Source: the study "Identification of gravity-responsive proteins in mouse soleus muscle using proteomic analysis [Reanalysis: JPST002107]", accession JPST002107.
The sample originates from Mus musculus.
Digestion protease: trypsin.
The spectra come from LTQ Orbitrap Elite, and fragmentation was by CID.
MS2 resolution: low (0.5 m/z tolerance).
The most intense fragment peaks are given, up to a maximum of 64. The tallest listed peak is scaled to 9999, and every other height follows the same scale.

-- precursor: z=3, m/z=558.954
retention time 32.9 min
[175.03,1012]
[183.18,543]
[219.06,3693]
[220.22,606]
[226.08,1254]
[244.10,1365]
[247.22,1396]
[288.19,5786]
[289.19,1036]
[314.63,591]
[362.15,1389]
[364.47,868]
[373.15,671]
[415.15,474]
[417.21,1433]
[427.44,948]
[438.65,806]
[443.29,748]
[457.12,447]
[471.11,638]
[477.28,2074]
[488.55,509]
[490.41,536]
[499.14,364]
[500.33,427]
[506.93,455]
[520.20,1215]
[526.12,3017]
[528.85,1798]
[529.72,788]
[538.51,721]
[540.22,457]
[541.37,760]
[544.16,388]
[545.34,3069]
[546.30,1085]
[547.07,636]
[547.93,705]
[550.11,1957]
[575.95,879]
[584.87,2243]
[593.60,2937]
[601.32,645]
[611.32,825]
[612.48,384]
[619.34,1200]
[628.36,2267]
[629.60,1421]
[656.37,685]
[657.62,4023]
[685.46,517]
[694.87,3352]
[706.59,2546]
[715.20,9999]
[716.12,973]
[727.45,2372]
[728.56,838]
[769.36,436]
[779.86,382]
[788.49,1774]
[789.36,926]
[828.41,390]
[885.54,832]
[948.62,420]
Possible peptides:
1. VHPRK(+57.02)DGNSHSVER [very weak]
2. VH(+57.02)PRKDGNSHSVER [very weak]
3. (+57.02)-VHPRKDGNSHSVER [very weak]
4. VHPRKD(+57.02)GNSHSVER [very weak]
Matched peaks, taking the likeliest candidate:
[175.03,1012] y1
[183.18,543] none
[219.06,3693] b2-H2O
[220.22,606] none
[226.08,1254] none
[244.10,1365] none
[247.22,1396] none
[288.19,5786] none
[289.19,1036] none
[314.63,591] none
[362.15,1389] none
[364.47,868] none
[373.15,671] none
[415.15,474] none
[417.21,1433] none
[427.44,948] none
[438.65,806] none
[443.29,748] y8 2+
[457.12,447] none
[471.11,638] none
[477.28,2074] none
[488.55,509] none
[490.41,536] none
[499.14,364] none
[500.33,427] none
[506.93,455] none
[520.20,1215] none
[526.12,3017] y13 3+
[528.85,1798] none
[529.72,788] none
[538.51,721] none
[540.22,457] none
[541.37,760] none
[544.16,388] none
[545.34,3069] none
[546.30,1085] none
[547.07,636] none
[547.93,705] none
[550.11,1957] none
[575.95,879] none
[584.87,2243] none
[593.60,2937] y10 2+ or b10 2+
[601.32,645] none
[611.32,825] none
[612.48,384] none
[619.34,1200] none
[628.36,2267] none
[629.60,1421] none
[656.37,685] none
[657.62,4023] none
[685.46,517] none
[694.87,3352] none
[706.59,2546] none
[715.20,9999] none
[716.12,973] none
[727.45,2372] none
[728.56,838] none
[769.36,436] none
[779.86,382] none
[788.49,1774] y13 2+
[789.36,926] none
[828.41,390] y7
[885.54,832] y8
[948.62,420] none